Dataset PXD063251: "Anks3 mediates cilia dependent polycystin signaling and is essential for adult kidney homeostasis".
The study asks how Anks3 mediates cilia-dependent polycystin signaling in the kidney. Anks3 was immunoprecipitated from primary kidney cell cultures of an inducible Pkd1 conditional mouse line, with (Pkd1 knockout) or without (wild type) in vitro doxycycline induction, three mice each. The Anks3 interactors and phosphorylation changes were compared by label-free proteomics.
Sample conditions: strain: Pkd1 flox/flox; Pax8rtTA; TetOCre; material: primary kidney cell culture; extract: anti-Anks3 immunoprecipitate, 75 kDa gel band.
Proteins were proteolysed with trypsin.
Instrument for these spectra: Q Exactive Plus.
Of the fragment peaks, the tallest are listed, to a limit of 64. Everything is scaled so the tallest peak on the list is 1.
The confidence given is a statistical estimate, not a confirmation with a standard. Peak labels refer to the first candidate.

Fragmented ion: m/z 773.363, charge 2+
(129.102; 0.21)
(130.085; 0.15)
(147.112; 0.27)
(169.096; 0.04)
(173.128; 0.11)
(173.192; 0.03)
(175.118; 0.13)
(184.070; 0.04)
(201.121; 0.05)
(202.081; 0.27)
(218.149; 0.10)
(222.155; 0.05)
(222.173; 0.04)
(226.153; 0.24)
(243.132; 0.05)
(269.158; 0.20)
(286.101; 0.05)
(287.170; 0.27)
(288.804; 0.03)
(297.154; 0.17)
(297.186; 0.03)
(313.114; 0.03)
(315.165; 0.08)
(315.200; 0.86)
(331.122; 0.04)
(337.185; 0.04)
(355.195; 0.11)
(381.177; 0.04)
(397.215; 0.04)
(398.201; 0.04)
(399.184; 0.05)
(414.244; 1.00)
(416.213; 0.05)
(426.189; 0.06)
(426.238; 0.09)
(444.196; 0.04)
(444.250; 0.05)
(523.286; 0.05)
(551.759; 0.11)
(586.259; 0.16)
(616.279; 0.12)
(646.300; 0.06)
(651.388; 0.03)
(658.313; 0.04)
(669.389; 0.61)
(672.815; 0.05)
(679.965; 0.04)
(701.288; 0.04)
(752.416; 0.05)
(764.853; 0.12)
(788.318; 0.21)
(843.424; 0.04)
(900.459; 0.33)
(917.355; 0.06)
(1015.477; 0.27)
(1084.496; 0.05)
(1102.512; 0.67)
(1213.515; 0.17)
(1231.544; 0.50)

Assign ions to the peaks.
m/z 147.112: y1
m/z 218.149: y2
m/z 315.200: y3
m/z 444.250: y4
m/z 669.389: y6
m/z 843.424: y7
m/z 900.459: y8
m/z 1015.477: y9
m/z 1102.512: y10
m/z 551.759: y10^2
m/z 1231.544: y11
m/z 616.279: y11^2
m/z 672.815: y12^2
m/z 202.081: b3
m/z 315.165: b4
m/z 129.102: y1-H2O
m/z 130.085: y1-NH3
m/z 201.121: y2-NH3
m/z 426.238: y4-H2O
m/z 651.388: y6-H2O
m/z 1084.496: y10-H2O
m/z 184.070: b3-H2O
m/z 297.154: b4-H2O
m/z 426.189: b5-H2O
m/z 1213.515: b12-H2O
m/z 287.170: a4
m/z 764.853: precursor-NH3^2
m/z 169.096: internal PA
m/z 226.153: internal PK
m/z 243.132: internal LE
m/z 337.185: internal PKE-H2O
m/z 355.195: internal PKE
m/z 523.286: internal PKEPA

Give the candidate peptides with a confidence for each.
GGSLESDGC(+71.04)PKEPAK
P(correct): 90%
Other possibilities: nothing close